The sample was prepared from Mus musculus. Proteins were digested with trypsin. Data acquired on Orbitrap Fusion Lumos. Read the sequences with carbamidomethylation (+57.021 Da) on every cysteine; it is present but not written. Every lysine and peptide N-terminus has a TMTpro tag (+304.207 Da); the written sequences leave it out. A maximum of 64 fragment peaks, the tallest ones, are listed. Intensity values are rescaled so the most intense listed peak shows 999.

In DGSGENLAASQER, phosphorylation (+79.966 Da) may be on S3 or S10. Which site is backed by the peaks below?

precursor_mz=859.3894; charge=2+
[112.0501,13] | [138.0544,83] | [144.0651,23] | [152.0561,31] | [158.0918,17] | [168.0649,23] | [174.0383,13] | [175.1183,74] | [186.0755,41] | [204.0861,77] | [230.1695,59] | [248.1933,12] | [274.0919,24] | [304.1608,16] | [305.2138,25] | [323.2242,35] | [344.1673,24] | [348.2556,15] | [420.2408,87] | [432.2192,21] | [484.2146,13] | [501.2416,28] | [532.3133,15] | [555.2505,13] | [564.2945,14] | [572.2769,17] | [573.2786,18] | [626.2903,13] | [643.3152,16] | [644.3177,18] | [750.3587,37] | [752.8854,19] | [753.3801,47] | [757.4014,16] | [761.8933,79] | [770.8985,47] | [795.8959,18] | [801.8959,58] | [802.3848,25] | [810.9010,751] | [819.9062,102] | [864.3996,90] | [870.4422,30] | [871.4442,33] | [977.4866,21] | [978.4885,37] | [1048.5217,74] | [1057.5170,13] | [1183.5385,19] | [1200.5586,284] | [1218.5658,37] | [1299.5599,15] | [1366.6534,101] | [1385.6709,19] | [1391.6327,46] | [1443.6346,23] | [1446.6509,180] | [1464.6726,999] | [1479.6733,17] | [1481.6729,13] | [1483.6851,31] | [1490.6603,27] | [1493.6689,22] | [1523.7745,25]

On the basis of b5 at 750.3587, b6 at 864.3996 and b8 at 1048.5217, the site that fits is S10, not S3. Site = S10; peptide = DGSGENLAAS[+79.9663]QER.

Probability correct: 99%
Fragment annotation:
* 175.12 = y1
* 304.16 = y2
* 432.22 = y3
* 420.24 = b1
* 564.29 = b3
* 750.36 = b5
* 864.40 = b6
* 977.49 = b7
* 1048.52 = b8
* 158.09 = y1-NH3
* 501.24 = y4-H3PO4
* 572.28 = y5-H3PO4
* 643.32 = y6-H3PO4
* 870.44 = y8-H3PO4
* 1200.56 = y12-H3PO4
* 305.21 = intact tag